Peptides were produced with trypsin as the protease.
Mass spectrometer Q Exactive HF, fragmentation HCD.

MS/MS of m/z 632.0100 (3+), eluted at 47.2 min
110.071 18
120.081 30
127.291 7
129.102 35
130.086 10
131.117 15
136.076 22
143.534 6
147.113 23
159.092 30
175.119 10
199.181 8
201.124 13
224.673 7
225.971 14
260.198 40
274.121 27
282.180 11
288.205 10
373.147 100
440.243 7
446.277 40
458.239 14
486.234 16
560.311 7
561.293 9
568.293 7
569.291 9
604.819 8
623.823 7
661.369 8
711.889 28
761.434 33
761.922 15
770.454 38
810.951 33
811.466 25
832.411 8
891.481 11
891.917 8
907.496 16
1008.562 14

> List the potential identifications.
IC[+57.0215]VVTLAETHPILQSGR, confident

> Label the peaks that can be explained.
770.45: y7, 810.95: y15(2+), 761.43: y14(2+), 711.89: y13(2+), 274.12: b2, 110.07: imm. H, 907.50: y8, 1008.56: y9, 175.12: y1, 661.37: y12(2+), 604.82: y11(2+), 560.31: y5

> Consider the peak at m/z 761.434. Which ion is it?
That's y14(2+) at m/z 761.434, in other words the last 14 residues (VTLAETHPILQSGR), charge 2+.

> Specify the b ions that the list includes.
b2.